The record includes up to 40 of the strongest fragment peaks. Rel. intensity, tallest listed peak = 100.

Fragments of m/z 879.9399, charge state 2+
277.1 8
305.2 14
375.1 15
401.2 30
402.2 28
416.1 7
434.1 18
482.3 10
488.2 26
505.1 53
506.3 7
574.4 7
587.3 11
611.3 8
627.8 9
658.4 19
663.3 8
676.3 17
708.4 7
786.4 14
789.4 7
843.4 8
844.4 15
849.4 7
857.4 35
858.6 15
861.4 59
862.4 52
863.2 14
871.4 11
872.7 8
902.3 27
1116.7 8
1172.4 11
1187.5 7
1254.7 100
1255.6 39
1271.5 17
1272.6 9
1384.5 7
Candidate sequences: {"(+26)-YDEAPSNVAQAVIEAR": "probable, 90%"}
Theoretical neutral mass: 1757.8584 Da
Error: +3.9 ppm
Share of listed intensity explained: 61%
Backbone bonds with an ion: 9 of 15
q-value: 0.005
From protein: Elongation factor G (fusA, P0A6N0)
Observed mass: 1757.865 Da
Order taken from the database: Y1-D2, P5-V8, E14-R16
Annotated peaks: a2 277.1 | b2 305.2 | y3 375.1 | b3-H2O 416.1 | b3 434.1 | y4 488.2 | b4 505.1 | a5 574.4 | y5 587.3 | y12²⁺ 627.8 | y6 658.4 | y13²⁺ 663.3 | y7 786.4 | y8 857.4 | y8+i 858.6 | b8 902.3 | b11 1172.4 | y12 1254.7 | y12+i 1255.6 | b12 1271.5 | b12+i 1272.6 | b13 1384.5

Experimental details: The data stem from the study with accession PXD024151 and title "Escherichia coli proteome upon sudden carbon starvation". The specimen is from Escherichia coli. The sample: material: cells. The enzyme used for digestion was trypsin. The spectra come from LTQ Orbitrap Elite, and fragmentation was by CID. Low-resolution MS/MS; allow 0.5 m/z on fragment masses.